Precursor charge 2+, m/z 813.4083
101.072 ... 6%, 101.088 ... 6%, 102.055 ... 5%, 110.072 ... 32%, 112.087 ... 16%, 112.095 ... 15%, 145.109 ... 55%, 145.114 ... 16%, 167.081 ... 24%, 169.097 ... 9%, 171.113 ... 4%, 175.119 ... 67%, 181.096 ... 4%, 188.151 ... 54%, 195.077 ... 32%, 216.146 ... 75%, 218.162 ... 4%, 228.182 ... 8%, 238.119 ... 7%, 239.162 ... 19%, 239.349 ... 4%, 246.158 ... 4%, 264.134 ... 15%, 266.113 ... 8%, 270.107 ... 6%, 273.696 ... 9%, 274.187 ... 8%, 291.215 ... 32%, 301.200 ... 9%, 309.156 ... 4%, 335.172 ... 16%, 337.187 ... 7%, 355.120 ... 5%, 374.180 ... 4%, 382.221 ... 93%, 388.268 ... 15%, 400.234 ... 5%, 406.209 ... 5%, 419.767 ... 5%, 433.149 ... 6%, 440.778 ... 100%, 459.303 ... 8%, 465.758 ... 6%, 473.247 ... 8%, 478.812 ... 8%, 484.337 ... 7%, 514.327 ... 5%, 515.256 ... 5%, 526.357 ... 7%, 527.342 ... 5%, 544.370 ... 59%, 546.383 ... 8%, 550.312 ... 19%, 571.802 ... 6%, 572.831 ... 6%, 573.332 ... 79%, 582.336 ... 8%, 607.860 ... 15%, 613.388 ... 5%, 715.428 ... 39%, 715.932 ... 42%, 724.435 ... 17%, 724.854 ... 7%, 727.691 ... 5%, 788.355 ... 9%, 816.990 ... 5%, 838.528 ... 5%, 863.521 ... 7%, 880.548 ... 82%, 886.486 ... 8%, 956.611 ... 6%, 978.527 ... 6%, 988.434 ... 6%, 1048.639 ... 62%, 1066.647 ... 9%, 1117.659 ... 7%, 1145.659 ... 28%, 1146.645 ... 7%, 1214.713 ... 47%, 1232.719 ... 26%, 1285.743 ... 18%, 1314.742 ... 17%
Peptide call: [iTRAQ4plex]-APS[Phospho]PAPAVS[Phospho]PK[iTRAQ4plex]R (near certain)
Precursor error: +2.3 ppm | Bonds covered: 4 of 11 | From protein: Splicing factor, arginine/serine-rich 19 (Scaf1, Q5U4C3) | Position in protein: 674-685 | Species: Mus musculus | Order taken from the database: P2-A5, P6-S9, P10-K11
Fragment ions:
y1: 175.12
y3: 544.37
y7: 978.53
b1: 216.15
y3-18: 526.36
y3-17: 527.34
y4-98: 613.39
y7-98: 880.55
y7-98^2+: 440.78
y9-98: 1048.64
b3-98: 382.22
b5-98: 550.31
a1: 188.15
int(PA): 169.10
int(AV): 171.11
int(PAPA): 337.19
int(PS[Phospho]PA): 433.15
imm. R-17: 112.09
cleaved tag: 145.11

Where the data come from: Organism of origin: Mus musculus. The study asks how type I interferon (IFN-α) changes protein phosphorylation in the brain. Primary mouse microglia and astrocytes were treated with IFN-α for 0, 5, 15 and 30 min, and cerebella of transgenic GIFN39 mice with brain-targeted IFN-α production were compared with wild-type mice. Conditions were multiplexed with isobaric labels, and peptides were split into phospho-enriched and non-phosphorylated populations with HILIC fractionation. Digestion of the proteins employed trypsin. The mass spectrometer was Q Exactive.